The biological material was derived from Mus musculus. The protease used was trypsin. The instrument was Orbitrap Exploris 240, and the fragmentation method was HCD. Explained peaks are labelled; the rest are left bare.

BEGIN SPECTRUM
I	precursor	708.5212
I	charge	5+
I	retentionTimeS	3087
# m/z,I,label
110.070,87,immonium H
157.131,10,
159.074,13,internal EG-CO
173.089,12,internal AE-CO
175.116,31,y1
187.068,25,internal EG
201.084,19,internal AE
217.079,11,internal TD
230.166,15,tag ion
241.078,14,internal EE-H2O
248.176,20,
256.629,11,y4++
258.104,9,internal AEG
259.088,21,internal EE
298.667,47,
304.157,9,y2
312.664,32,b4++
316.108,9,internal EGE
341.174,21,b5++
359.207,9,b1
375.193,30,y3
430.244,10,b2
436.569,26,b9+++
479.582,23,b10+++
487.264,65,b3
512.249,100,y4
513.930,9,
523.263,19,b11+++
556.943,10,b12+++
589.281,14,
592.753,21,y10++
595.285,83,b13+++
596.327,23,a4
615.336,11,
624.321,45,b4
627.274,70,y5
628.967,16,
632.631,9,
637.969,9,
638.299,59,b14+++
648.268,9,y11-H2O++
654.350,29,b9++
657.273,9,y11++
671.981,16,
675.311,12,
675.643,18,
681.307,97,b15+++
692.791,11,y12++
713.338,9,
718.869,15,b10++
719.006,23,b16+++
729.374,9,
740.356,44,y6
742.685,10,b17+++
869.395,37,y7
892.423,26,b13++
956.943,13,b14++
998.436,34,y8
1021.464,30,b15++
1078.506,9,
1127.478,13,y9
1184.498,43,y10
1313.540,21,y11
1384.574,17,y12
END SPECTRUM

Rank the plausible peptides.
[+229.1629]-EAGHGPGK[+229.1629]DEMTDEELAEGEEEIDHAER [confident]

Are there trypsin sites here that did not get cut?
Uncut after K8; total 1.